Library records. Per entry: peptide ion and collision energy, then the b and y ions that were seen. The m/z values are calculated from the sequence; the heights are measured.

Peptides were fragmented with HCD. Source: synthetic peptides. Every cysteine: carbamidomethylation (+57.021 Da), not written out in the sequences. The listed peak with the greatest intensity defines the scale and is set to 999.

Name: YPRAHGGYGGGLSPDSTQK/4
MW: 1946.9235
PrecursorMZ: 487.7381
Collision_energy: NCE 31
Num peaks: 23
147.113 102 y1
261.123 21 b2
275.171 18 y2
338.169 438 y6 2+
370.185 38 b7 2+
376.219 26 y3
381.685 71 y7 2+
425.207 60 b13 3+
438.227 44 y8 2+
451.717 73 b8 2+
463.251 113 y4
480.228 92 b9 2+
508.738 149 b10 2+
523.759 58 y11 2+
537.249 999 b11 2+
578.278 180 y5
593.791 177 b12 2+
625.320 57 b5
637.307 83 b13 2+
675.331 435 y6
682.342 49 b6
762.363 58 y7
1073.491 47 b11

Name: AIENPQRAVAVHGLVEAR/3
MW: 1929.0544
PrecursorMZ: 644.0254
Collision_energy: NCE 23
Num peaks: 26
175.119 1 y1
185.128 4 b2
246.156 13 y2
391.219 11 y7 2+
405.217 1 b7 2+
428.214 1 b4
440.735 3 b8 2+
474.267 2 y4
476.272 4 y9 2+
490.270 3 b9 2+
525.788 4 b10 2+
575.322 4 b11 2+
587.351 1 y5
644.373 999 y6
672.363 5 b13 2+
728.905 1 b14 2+
751.931 6 y14 2+
778.439 1 b15 2+
781.432 8 y7
808.953 4 y15 2+
842.960 18 b16 2+
873.474 7 y16 2+
951.537 2 y9
979.532 1 b9
1050.569 3 b10
1149.637 7 b11

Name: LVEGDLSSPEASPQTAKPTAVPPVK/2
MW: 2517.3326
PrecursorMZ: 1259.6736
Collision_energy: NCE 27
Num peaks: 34
213.160 11 b2
343.234 18 y3
440.287 999 y4
514.251 61 b5
539.355 47 y5
627.335 91 b6
714.367 54 b7
801.399 97 b8
808.493 197 y8
859.478 162 y17 2+
898.452 12 b9
902.994 96 y18 2+
936.588 75 y9
946.510 104 y19 2+
1003.052 125 y20 2+
1007.625 31 y10
1027.494 28 b10
1040.034 13 b21 2+
1060.565 22 y21 2+
1089.076 118 y22 2+
1098.531 53 b11
1108.672 24 y11
1153.597 92 y23 2+
1185.563 106 b12
1203.132 18 y24 2+
1333.784 326 y13
1410.675 11 b14
1420.816 112 y14
1491.853 61 y15
1582.760 18 b16
1710.854 22 b17
1717.948 249 y17
1804.980 47 y18
1892.012 37 y19

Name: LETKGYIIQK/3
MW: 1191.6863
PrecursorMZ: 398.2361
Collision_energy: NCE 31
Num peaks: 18
147.113 528 y1
194.631 7 y3 2+
243.134 236 b2
251.173 17 y4 2+
275.171 530 y2
344.182 21 b3
388.255 620 y3
425.263 290 y7 2+
472.277 31 b4
475.787 183 y8 2+
501.340 263 y4
529.298 42 b5
540.308 67 y9 2+
692.361 246 b6
721.424 999 y6
805.445 133 b7
849.519 142 y7
950.567 15 y8

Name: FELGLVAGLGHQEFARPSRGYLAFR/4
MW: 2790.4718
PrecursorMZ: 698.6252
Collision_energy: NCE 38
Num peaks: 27
175.119 541 y1
277.118 890 b2
322.187 50 y2
408.232 69 y10 3+
447.224 122 b4
533.793 82 y9 2+
612.320 132 y15 3+
631.327 350 y16 3+
647.362 71 y11 2+
669.022 67 y17 3+
669.372 214 y5
688.029 750 y18 3+
689.369 73 b19 3+
711.708 999 y19 3+
720.897 180 y12 2+
726.393 110 y6
744.731 777 y20 3+
782.426 187 y21 3+
785.407 119 b15 2+
785.418 119 y13 2+
801.433 600 y22 3+
839.128 282 y23 3+
849.447 163 y14 2+
917.977 99 y15 2+
946.487 193 y16 2+
1031.540 180 y18 2+
1067.059 154 y19 2+

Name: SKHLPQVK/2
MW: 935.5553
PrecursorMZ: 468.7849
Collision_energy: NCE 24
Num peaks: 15
147.113 151 y1
216.134 482 b2
246.181 54 y2
346.198 9 b6 2+
353.193 103 b3
361.221 999 y6 2+
374.240 13 y3
395.732 47 b7 2+
425.269 78 y7 2+
466.277 306 b4
471.293 671 y4
584.377 355 y5
691.389 51 b6
721.436 791 y6
790.457 101 b7

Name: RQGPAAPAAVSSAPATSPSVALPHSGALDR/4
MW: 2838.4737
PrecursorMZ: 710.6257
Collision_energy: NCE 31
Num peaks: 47
175.119 95 y1
266.148 30 y5 2+
339.688 101 b7 2+
375.206 281 b8 2+
403.230 17 y3
408.223 26 y12 3+
410.725 711 b9 2+
426.720 70 y8 2+
440.574 21 y13 3+
460.259 624 b10 2+
474.267 18 y4
503.775 115 b11 2+
510.278 38 b5
531.289 71 y5
547.291 44 b12 2+
559.297 240 y17 3+
568.315 20 y11 2+
581.315 350 b6
582.810 20 b13 2+
582.976 23 y18 3+
618.321 108 y6
660.357 301 y13 2+
703.873 121 y14 2+
721.378 24 y23 3+
749.405 258 b8
754.397 141 y15 2+
755.379 124 y7
789.915 85 y16 2+
820.442 859 b9
838.442 999 y17 2+
852.432 972 y8
852.445 972 y28 3+
873.960 60 y18 2+
917.476 27 y19 2+
919.511 175 b10
960.992 58 y20 2+
965.516 186 y9
1006.543 42 b11
1036.553 264 y10
1093.575 51 b12
1135.622 53 y11
1164.612 248 b13
1165.609 157 y25 2+
1222.654 48 y12
1319.707 379 y13
1406.739 84 y14
1507.786 25 y15

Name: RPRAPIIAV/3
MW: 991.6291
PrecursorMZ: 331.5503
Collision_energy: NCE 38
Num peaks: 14
118.086 999 y1
189.123 256 y2
205.635 559 b3 2+
241.153 253 b4 2+
254.161 234 b2
289.680 862 b5 2+
346.222 603 b6 2+
402.764 97 b7 2+
410.262 51 b3
438.282 23 b8 2+
481.299 44 b4
578.352 230 b5
691.436 337 b6
804.520 33 b7

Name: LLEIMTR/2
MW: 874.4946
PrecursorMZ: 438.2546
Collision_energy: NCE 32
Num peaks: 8
175.119 104 y1
227.175 169 b2
276.167 53 y2
356.218 38 b3
407.207 149 y3
520.291 347 y4
649.334 999 y5
762.418 258 y6

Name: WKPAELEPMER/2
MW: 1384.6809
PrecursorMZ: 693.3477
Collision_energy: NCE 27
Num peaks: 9
175.119 86 y1
315.182 192 b2
532.255 72 y4
536.261 244 y9 2+
600.308 67 y10 2+
774.381 44 y6
903.424 40 y7
974.461 46 y8
1071.514 999 y9